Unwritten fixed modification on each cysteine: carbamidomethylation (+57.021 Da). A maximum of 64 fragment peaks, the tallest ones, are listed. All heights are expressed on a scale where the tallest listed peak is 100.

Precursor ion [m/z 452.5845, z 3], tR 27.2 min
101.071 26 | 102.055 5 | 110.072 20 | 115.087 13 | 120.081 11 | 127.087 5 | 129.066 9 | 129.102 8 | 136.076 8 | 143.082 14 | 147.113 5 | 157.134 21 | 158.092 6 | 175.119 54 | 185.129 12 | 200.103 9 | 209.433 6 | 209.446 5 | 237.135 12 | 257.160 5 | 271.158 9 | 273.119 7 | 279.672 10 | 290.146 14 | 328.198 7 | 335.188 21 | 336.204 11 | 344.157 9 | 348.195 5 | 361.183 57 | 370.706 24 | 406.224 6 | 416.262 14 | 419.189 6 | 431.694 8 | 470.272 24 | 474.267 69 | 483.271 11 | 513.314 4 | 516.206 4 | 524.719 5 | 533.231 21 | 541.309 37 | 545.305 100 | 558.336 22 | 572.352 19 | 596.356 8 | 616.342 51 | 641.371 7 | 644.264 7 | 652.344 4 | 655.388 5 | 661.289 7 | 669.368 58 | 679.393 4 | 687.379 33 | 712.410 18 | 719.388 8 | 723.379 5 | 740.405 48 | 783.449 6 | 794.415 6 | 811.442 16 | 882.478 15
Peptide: ARLEAQAAALADR
Chance of being right: 0.99
Molecular formula: C56H98N20O19; Monoisotopic mass: 1354.7317 Da; Precursor mass error: -0.0 ppm; Matched intensity: 75%; Bonds covered: 9 of 12; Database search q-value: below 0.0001
Peak annotations:
101.071 26 [immonium Q] | 102.055 5 [immonium E] | 110.072 20 [?] | 115.087 13 [int AA-CO] | 120.081 11 [?] | 127.087 5 [?] | 129.066 9 [?] | 129.102 8 [?] | 136.076 8 [?] | 143.082 14 [int AA] | 147.113 5 [?] | 157.134 21 [int AL-CO] | 158.092 6 [y1-NH3] | 175.119 54 [y1] | 185.129 12 [int AL] | 200.103 9 [int AQ] | 209.433 6 [?] | 209.446 5 [?] | 237.135 12 [?] | 257.160 5 [?] | 271.158 9 [b5^2] | 273.119 7 [y2-NH3] | 279.672 10 [?] | 290.146 14 [y2] | 328.198 7 [?] | 335.188 21 [b6^2] | 336.204 11 [?] | 344.157 9 [y3-NH3] | 348.195 5 [?] | 361.183 57 [y3] | 370.706 24 [b7^2] | 406.224 6 [b8^2] | 416.262 14 [?] | 419.189 6 [?] | 431.694 8 [?] | 470.272 24 [b4] | 474.267 69 [y4] | 483.271 11 [?] | 513.314 4 [a5] | 516.206 4 [?] | 524.719 5 [?] | 533.231 21 [?] | 541.309 37 [b5] | 545.305 100 [y5] | 558.336 22 [?] | 572.352 19 [?] | 596.356 8 [?] | 616.342 51 [y6] | 641.371 7 [a6] | 644.264 7 [?] | 652.344 4 [b6-NH3] | 655.388 5 [?] | 661.289 7 [?] | 669.368 58 [b6] | 679.393 4 [?] | 687.379 33 [y7] | 712.410 18 [a7] | 719.388 8 [?] | 723.379 5 [b7-NH3] | 740.405 48 [b7] | 783.449 6 [a8] | 794.415 6 [b8-NH3] | 811.442 16 [b8] | 882.478 15 [b9]
Likely co-fragmented peptide: VHVFLTQNEDR, charge 3, m/z 453.23; its peaks: b2 = 237.135 | b3 = 336.204 | y3 = 419.189 | b4 = 483.271 | y4 = 533.231 | b5 = 596.356 | y5 = 661.289

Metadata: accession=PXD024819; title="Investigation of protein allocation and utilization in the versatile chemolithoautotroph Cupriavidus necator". The sample comes from Cupriavidus necator H16. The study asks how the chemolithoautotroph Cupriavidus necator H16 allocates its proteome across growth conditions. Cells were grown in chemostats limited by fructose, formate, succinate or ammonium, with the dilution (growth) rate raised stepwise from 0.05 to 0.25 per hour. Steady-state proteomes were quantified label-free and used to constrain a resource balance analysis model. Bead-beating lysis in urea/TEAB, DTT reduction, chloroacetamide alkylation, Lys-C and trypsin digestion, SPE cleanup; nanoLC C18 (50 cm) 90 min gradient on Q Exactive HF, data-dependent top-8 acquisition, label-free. Experimental condition: strain: H16 (DSM 428); genome: GCA_000009285.2; material: whole cells; setting: chemostat steady state; medium: minimal medium, ammonium limitation (fructose carbon source); dilution rate: 0.20 per hour. Proteins were digested with trypsin. For these measurements the instrument was Q Exactive HF and fragmentation was done by HCD.